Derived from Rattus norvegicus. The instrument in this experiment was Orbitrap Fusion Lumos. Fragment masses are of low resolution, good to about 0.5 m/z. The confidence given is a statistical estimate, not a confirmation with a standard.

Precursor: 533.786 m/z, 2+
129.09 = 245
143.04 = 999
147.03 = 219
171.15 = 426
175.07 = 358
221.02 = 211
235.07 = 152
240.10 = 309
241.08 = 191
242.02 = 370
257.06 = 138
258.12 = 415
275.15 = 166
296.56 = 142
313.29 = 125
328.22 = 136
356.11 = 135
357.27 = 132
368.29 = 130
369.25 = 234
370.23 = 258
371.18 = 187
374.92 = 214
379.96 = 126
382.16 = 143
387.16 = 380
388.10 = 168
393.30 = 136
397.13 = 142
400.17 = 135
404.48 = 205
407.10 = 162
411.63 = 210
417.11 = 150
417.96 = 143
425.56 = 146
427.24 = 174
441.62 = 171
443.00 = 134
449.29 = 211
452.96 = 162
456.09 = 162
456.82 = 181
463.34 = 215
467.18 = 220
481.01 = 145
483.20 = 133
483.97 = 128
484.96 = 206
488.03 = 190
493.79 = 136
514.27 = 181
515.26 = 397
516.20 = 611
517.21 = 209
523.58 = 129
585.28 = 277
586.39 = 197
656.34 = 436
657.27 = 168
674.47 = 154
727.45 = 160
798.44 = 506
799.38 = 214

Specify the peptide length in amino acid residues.
Its length is 9 residues.

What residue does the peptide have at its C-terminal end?
Arginine, i.e. R.

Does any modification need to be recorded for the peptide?
Yes, it carries phosphorylation on S5.

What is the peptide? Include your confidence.
#1 KLAAS(+79.97)EVLR [almost certain, 99%]

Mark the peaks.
[(175.07, "y1"), (242.02, "b2"), (313.29, "b3"), (387.16, "y3"), (484.96, "precursor-H3PO4++"), (516.20, "y4"), (517.21, "y4 iso1"), (585.28, "y5-H3PO4"), (656.34, "y6-H3PO4"), (657.27, "y6-H3PO4 iso1"), (727.45, "y7-H3PO4")]

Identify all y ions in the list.
y1, y3 and y4.

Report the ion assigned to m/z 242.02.
The identity of the m/z 242.02 peak is b2: the first 2 residues (KL), charge 1+.

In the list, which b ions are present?
b2 and b3.